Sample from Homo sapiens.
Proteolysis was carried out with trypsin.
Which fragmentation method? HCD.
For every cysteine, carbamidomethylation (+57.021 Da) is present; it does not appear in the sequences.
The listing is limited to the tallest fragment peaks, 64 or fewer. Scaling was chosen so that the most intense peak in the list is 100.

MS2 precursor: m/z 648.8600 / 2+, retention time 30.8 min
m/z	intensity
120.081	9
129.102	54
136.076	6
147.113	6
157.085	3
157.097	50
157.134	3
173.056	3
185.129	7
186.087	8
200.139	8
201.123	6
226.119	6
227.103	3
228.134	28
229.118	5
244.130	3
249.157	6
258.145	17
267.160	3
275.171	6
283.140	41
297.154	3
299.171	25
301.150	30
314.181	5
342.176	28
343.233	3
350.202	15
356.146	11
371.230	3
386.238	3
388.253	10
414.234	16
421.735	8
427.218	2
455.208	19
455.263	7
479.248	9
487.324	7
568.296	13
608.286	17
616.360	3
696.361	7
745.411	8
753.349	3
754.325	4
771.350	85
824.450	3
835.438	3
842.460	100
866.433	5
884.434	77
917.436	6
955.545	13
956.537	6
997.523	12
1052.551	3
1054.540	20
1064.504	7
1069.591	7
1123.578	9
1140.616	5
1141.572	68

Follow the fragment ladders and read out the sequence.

A neutral mass of 1295.705 Da follows from the precursor at m/z 648.8600 with charge 2+.

In the y series, reading runs from the C-terminus and begins at water plus a proton (19.018):
y1 147.113: +128.095 = K
y2 275.171: +128.058 = Q
y3 388.253: +113.082 = L/I
y4 487.324: +99.071 = V
y5 616.360: +129.036 = E
y6 745.411: +129.051 = E
y7 842.460: +97.049 = P
y8 955.545: +113.085 = L/I
y9 1069.591: +114.046 = N
y10 1140.616: +71.025 = A
Delta mass, final y ion to intact peptide (MH+): 156.10 = a gap (could be R, or G + V, in either order)

The b series goes from the N-terminus, and its starting value is a proton (1.007):
b? 157.097: +156.090 = a gap (could be R, or G + V, in either order)
b? 228.134: +71.037 = A
b? 342.176: +114.042 = N
b? 455.263: +113.087 = L/I

Partial sequence: {156.090}ANLPEEVLQK. Any L could be I.

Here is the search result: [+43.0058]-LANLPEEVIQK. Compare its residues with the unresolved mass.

156.090 = [+43.0058]-L (calculated 156.090)
The whole peptide comes to 1295.709 Da, against 1295.705 measured.

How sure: 99%
Peak assignments: a1 at 129.10 | y1 at 147.11 | b1 at 157.10 | internal AN at 186.09 | a2 at 200.14 | internal EV-CO at 201.12 | internal PE at 227.10 | b2 at 228.13 | internal EV at 229.12 | y2-NH3 at 258.15 | y2 at 275.17 | internal ANL at 299.17 | a3 at 314.18 | b3 at 342.18 | internal PEE at 356.15 | y3-NH3 at 371.23 | y3 at 388.25 | y7(2+) at 421.74 | b4 at 455.26 | y4 at 487.32 | internal PEEVI at 568.30 | y5 at 616.36 | y6 at 745.41 | y7-H2O at 824.45 | y7 at 842.46 | y8 at 955.55 | y9-NH3 at 1052.55 | y9 at 1069.59 | y10-NH3 at 1123.58 | y10 at 1140.62